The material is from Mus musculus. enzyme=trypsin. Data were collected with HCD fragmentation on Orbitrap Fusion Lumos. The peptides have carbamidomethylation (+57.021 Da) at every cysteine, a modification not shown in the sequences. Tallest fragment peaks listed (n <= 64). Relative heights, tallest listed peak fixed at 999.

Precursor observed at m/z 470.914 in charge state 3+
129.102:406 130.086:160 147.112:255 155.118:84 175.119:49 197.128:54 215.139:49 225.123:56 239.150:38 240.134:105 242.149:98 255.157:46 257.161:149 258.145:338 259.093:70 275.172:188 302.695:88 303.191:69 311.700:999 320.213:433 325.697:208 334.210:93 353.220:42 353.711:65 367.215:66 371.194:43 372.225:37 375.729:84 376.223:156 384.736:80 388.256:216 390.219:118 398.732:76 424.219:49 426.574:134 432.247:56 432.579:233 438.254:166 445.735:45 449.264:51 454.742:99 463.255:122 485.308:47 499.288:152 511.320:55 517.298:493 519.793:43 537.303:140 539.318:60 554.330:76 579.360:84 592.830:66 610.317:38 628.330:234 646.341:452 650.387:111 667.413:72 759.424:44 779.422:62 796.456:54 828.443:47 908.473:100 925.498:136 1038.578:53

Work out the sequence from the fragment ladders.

Precursor m/z 470.914, charge 3+, neutral mass 1409.720 Da.

y ladder, read from the C-terminal end, beginning with water plus a proton (19.018):
y1 147.112: +128.094 = K
y2 275.172: +128.060 = Q
y3 388.256: +113.084 = L/I
y4 517.298: +129.042 = E
y5 646.341: +129.043 = E
y6 759.424: +113.083 = L/I
Last y ion to MH+: 651.30 = residues left unassigned

b series, read from the N-terminus, starting from a proton (1.007):
b(n) 372.225: +371.218 = residues left unassigned
b(n) 485.308: +113.083 = L/I

Joining the ladders at b 485.308 and y 759.424: 167.00 = S(+79.97)

So far the sequence reads <gap 371.218>LS(+79.97)LEELQK, with masses in place of the unread parts. L stands for leucine or isoleucine, which have the same mass.

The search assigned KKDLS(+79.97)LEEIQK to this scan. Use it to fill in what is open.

371.218: KKD, 371.217 by calculation
Whole peptide: calculated 1409.717 Da, measured 1409.720.

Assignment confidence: 99%
Assignments: y1+ at 147.11, y2+ at 275.17, y3+ at 388.26, y4+ at 517.30, y5+ at 646.34, y6+ at 759.42, b2++ at 129.10, b3+ at 372.23, b4+ at 485.31, y1-NH3+ at 130.09, y2-H2O+ at 257.16, y2-NH3+ at 258.15, y4-H2O+ at 499.29, y5-H2O+ at 628.33, y7-H3PO4+ at 828.44, y10-H3PO4++ at 592.83, b5-H3PO4+ at 554.33, b6-H3PO4+ at 667.41, b6-H3PO4++ at 334.21, b7-H3PO4+ at 796.46, b7-H3PO4++ at 398.73, b8-H3PO4+ at 925.50, b8-H3PO4++ at 463.26, b9-H3PO4+ at 1038.58, b9-H3PO4++ at 519.79, prec-H3PO4+++ at 438.25, int. IQ at 242.15, int. EE at 259.09, int. EIQ at 371.19